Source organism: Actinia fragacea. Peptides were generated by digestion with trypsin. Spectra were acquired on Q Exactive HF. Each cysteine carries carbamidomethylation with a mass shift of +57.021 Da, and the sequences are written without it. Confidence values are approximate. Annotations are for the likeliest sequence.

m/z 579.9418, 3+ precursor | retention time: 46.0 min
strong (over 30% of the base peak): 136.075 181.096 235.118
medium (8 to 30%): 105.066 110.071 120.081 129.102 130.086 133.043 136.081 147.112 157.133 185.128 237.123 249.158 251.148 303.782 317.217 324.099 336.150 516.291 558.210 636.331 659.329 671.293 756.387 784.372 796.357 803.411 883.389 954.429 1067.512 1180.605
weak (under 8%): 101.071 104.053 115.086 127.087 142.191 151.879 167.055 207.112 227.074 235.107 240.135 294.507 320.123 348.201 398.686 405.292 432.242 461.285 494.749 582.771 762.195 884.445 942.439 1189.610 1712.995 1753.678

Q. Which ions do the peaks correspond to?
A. y1 = 147.112 | y3 = 317.217 | y4 = 432.242 | y6 = 636.331 | y7 = 796.357 | y7++ = 398.686 | y8 = 883.389 | y9 = 954.429 | y10 = 1067.512 | y11 = 1180.605 | y12++ = 659.329 | b2 = 324.099 | b4 = 558.210 | b5 = 671.293 | b5++ = 336.150 | b6 = 784.372 | b8 = 942.439 | y1-H2O = 129.102 | y1-NH3 = 130.086 | internal-LA-CO = 157.133 | internal-LA = 185.128 | internal-PH = 235.118 | internal-HL = 251.148 | internal-GFD = 320.123 | internal-PHL = 348.201 | internal-PHLL = 461.285 | imm. H = 110.071 | imm. F = 120.081 | imm. C(cam) = 133.043 | imm. Y = 136.075

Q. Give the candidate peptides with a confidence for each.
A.
* YCPHLLASCGFDGIK	firm

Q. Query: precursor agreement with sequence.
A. By calculation the m/z is 579.9411, which means an error of +1.2 ppm.

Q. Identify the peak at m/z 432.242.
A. m/z 432.242 is identified as y4, representing the last 4 residues (DGIK), charge 1+.